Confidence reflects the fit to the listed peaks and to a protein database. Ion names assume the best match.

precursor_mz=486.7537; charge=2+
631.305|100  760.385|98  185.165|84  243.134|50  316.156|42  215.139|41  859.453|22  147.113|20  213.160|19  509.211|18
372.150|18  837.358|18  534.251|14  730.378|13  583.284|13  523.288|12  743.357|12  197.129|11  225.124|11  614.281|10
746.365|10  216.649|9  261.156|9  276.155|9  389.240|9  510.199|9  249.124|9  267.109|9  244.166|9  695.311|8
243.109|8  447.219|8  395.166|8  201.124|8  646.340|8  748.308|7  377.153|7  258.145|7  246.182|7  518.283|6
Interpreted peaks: 631.305 (y6), 185.165 (int(LV-CO)), 243.134 (b2), 316.156 (y6^2+), 215.139 (a2), 147.113 (y1), 213.160 (int(LV)), 534.251 (y5), 730.378 (y7), 197.129 (int(VP)), 225.124 (b2-H2O), 614.281 (y6-NH3), 261.156 (y2), 447.219 (y4)
Top candidate: ELVPSGENK, 0.99
Chemical formula: C41H69N11O16
Theoretical neutral mass: 971.4924 Da
Precursor mass error: +0.5 ppm
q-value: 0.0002
Organism: Bos taurus

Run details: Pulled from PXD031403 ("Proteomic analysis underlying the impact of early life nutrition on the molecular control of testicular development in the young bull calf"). Species: Bos taurus. Recorded for this sample: material: testes parenchyma. Protein digestion was performed with trypsin. Instrument and fragmentation method: Q Exactive, HCD.